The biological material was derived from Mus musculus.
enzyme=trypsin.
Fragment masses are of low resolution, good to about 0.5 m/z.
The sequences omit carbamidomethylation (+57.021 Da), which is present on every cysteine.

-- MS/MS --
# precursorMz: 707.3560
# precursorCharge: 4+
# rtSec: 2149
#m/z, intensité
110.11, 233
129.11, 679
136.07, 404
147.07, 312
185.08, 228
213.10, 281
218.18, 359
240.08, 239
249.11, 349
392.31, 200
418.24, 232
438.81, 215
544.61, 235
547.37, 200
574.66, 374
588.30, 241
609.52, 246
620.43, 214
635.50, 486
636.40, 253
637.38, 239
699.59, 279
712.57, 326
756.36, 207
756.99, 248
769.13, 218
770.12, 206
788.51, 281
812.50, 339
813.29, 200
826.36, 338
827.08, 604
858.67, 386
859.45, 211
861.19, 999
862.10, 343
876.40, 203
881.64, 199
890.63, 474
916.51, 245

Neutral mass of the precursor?
It is 2825.395 Da, since (m/z − 1.00728) × 4 gives that value.

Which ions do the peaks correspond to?
147.07: y1; 218.18: y2; 418.24: y4; 547.37: y5; 788.51: y7; 916.51: y8; 712.57: y12^2+; 769.13: y13^2+; 812.50: y14^2+; 861.19: y15^2+; 574.66: y15^3+; 129.11: y1-H2O; 240.08: b2-H2O; 876.40: b8-H2O; 110.11: Imm-H

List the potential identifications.
EQGHKGQEPDPSLLEQHKQLEAEAK (prob. 0.99)

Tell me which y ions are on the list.
y1, y2, y4, y5, y7, y8, y12, y13, y14 and y15.

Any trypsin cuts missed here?
2 found, after K5 and K18.